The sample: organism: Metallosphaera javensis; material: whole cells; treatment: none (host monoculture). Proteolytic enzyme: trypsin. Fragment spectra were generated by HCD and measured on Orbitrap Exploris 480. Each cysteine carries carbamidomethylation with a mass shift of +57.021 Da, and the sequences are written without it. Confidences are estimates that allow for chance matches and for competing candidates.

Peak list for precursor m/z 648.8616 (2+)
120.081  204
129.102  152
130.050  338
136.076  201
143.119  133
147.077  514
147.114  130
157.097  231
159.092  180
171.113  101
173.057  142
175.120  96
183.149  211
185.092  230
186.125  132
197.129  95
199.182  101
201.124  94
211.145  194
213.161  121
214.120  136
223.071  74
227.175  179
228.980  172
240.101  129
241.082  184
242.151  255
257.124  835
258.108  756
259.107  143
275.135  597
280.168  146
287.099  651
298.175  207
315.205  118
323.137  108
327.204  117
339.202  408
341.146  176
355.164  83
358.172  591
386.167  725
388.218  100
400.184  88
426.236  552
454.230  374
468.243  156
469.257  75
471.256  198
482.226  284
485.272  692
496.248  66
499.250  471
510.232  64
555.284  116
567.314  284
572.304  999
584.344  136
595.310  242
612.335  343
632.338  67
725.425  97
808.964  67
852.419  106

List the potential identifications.
GDNVILISPIQQ, 99%

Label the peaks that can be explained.
147.077 -> y1, 275.135 -> y2, 388.218 -> y3, 485.272 -> y4, 572.304 -> y5, 173.057 -> b2, 287.099 -> b3, 386.167 -> b4, 499.250 -> b5, 612.335 -> b6, 725.425 -> b7, 130.050 -> y1-NH3, 257.124 -> y2-H2O, 258.108 -> y2-NH3, 468.243 -> y4-NH3, 482.226 -> b5-NH3, 595.310 -> b6-NH3, 259.107 -> a3, 358.172 -> a4, 471.256 -> a5, 584.344 -> a6, 157.097 -> int(SP-CO), 183.149 -> int(PI-CO), 185.092 -> int(SP), 186.125 -> int(NV-CO), 199.182 -> int(IL-CO), 201.124 -> int(IS), 211.145 -> int(PI), 213.161 -> int(VI), 214.120 -> int(NV), 227.175 -> int(IL), 242.151 -> int(IQ), 280.168 -> int(ISP-H2O), 298.175 -> int(ISP), 327.204 -> int(NVI), 339.202 -> int(PIQ), 426.236 -> int(SPIQ)

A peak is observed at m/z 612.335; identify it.
Peak m/z 612.335 -> b6: the first 6 residues (GDNVIL), charge 1+.

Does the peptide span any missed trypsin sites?
Zero missed sites.

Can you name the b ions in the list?
b2, b3, b4, b5, b6 and b7.